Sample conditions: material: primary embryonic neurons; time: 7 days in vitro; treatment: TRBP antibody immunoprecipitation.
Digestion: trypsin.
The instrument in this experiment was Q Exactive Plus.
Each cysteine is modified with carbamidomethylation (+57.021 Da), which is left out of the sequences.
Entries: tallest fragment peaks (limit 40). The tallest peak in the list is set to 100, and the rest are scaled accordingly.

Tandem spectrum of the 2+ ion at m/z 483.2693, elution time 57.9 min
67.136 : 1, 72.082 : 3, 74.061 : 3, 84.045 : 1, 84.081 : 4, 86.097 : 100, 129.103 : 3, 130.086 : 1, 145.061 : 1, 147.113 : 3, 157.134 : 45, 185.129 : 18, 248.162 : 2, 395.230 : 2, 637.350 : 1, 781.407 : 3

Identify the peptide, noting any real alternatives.
LAGSELFTK (0.99)

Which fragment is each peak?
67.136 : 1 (?), 72.082 : 3 (?), 74.061 : 3 (Imm-T), 84.045 : 1 (Imm-E-H2O), 84.081 : 4 (Imm-K-NH3), 86.097 : 100 (Imm-L/I), 129.103 : 3 (y1-H2O), 130.086 : 1 (y1-NH3), 145.061 : 1 (int. GS), 147.113 : 3 (y1), 157.134 : 45 (a2), 185.129 : 18 (b2), 248.162 : 2 (y2), 395.230 : 2 (y3), 637.350 : 1 (y5), 781.407 : 3 (y7)

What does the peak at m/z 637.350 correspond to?
At m/z 637.350 the ion is y5, which denotes the last 5 residues (ELFTK), charge 1+.

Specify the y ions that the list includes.
y1, y2, y3, y5 and y7.

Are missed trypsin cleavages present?
None.

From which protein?
Zinc finger CCCH type containing 13 (Zc3h13, E9PSN4), residues 1596 to 1604 (other genes whose proteins hold it: 1).